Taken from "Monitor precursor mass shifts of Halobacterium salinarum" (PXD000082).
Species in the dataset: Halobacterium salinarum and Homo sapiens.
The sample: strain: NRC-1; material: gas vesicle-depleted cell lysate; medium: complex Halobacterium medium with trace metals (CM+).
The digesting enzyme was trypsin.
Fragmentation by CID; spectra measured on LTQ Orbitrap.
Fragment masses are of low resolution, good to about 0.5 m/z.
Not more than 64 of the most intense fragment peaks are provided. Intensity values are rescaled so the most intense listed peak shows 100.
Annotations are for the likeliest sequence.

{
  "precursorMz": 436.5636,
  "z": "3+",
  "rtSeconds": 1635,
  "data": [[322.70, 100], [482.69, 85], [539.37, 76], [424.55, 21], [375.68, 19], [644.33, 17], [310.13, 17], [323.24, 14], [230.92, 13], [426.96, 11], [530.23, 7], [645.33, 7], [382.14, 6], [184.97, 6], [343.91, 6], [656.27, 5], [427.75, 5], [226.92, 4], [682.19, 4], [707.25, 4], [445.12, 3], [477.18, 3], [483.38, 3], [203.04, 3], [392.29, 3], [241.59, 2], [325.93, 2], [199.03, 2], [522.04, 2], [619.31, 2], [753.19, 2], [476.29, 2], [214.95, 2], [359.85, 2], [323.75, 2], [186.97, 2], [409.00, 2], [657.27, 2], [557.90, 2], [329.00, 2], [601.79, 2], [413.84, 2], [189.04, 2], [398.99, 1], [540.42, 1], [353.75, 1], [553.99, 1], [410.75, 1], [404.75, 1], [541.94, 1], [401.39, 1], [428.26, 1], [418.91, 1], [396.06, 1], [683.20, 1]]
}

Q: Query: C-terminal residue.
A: Residue: arginine (R).

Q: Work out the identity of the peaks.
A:
  619.31 y5
  310.13 y5++
  375.68 y6++ +M
  482.69 y8++ +TI
  539.37 y9++ +L
  230.92 b2 +DD
  445.12 b4 +LT
  426.96 b4-H2O
  203.04 a2

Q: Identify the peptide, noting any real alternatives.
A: DDLTIMHPLPR - very strong

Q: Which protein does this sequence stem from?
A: Aspartate carbamoyltransferase catalytic subunit (pyrB, Q9HHN4, Halobacterium salinarum), residues 256 to 266.

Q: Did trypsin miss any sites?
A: Missed sites: 0.

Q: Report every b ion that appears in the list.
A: b2 and b4.

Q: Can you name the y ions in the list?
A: y5, y6, y8 and y9.